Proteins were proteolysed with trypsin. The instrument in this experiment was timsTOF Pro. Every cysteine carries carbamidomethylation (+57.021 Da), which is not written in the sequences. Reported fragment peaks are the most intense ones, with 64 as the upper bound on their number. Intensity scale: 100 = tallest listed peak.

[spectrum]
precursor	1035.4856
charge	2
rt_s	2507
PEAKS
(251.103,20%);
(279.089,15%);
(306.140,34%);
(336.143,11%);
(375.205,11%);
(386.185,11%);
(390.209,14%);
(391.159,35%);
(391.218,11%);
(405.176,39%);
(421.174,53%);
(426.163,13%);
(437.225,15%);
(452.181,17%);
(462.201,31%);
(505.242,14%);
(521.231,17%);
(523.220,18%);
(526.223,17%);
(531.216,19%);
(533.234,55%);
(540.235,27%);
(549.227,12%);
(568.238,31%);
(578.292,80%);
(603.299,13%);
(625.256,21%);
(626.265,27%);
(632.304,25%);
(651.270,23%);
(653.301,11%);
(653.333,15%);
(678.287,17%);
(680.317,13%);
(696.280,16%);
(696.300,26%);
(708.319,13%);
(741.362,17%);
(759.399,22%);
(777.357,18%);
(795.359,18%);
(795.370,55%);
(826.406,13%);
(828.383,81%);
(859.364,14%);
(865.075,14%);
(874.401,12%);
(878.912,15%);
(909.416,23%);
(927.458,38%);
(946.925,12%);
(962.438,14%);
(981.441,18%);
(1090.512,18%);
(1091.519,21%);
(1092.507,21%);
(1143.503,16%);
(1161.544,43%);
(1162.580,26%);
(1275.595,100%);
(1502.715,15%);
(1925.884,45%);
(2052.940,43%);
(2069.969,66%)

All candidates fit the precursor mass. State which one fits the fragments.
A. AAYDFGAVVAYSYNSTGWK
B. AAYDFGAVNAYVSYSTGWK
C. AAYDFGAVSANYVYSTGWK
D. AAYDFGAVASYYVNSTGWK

(B)
Per candidate, the matched b and y ions number 10 for A, 17 for B, 11 for C and 10 for D.

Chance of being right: 99%
Assigned peaks: int. SY at 251.10, b3 at 306.14, y3 at 390.21, int. DFGA at 391.16, b4 at 421.17, int. YDF at 426.16, b5 at 568.24, y5 at 578.29, b6 at 625.26, b7-H2O at 678.29, b7 at 696.30, y6 at 741.36, b8-H2O at 777.36, b8 at 795.37, y7 at 828.38, y16-NH3 2+ at 874.40, b9 at 909.42, y8 at 927.46, b10-H2O at 962.44, y9 at 1090.51, y9 isotope at 1091.52, b11 at 1143.50, y10 at 1161.54, y11 at 1275.60, y14 at 1502.72